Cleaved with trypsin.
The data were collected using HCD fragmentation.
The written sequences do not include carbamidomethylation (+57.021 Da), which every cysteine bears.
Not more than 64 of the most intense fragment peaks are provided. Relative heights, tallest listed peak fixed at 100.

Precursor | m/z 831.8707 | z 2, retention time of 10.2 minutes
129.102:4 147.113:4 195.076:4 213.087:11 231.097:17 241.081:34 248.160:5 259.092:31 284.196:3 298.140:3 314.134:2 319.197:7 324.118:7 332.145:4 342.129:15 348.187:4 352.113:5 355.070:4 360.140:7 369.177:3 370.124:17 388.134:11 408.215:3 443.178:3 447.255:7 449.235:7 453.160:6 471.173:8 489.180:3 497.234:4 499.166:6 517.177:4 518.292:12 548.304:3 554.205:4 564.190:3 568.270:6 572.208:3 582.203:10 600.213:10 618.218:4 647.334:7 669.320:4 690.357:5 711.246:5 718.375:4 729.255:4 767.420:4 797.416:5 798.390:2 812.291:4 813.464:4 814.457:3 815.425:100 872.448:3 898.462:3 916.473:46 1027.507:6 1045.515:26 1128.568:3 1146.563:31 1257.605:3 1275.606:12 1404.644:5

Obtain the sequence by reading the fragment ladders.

The precursor at m/z 831.8707 with charge 2+ has a neutral mass of 1661.727 Da.

Starting from water plus a proton (19.018), the y series reads from the C-terminus:
y1 147.113: +128.095 = K
y2 248.160: +101.047 = T
y3 319.197: +71.037 = A
y4 447.255: +128.058 = Q
y5 518.292: +71.037 = A
y6 647.334: +129.042 = E
y7 718.375: +71.041 = A
y8 815.425: +97.050 = P
y9 916.473: +101.048 = T
y10 1045.515: +129.042 = E
y11 1146.563: +101.048 = T
y12 1275.606: +129.043 = E
y13 1404.644: +129.038 = E
End of the y ladder to MH+: 258.09 = a gap consistent with E + E

The b series goes from the N-terminus, and its starting value is a proton (1.007):
b2 259.092: +258.085 = a gap consistent with E + E
b3 388.134: +129.042 = E
b4 517.177: +129.043 = E
b5 618.218: +101.041 = T

That gives <258.085>EETETPAEAQATK; these steps do not settle the rest.

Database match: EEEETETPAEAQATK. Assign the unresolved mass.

EE accounts for the 258.085 gap (calc. 258.085).
Peptide mass: 1661.727 Da (calculated).

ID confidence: near certain, 99%
Peak annotations:
129.10	y1-18
147.11	y1
231.10	a2
241.08	b2-18
248.16	y2
259.09	b2
298.14	internal-PAE
314.13	internal-TET-18
319.20	y3
332.15	internal-TET
360.14	a3
369.18	internal-PAEA
370.12	b3-18
388.13	b3
408.22	y8^2+
447.26	y4
489.18	a4
497.23	internal-PAEAQ
499.17	b4-18
517.18	b4
518.29	y5
568.27	internal-PAEAQA
600.21	b5-18
618.22	b5
647.33	y6
718.38	y7
729.26	b6-18
797.42	y8-18
815.43	y8
898.46	y9-18
916.47	y9
1027.51	y10-18
1045.52	y10
1146.56	y11
1257.61	y12-18
1275.61	y12
1404.64	y13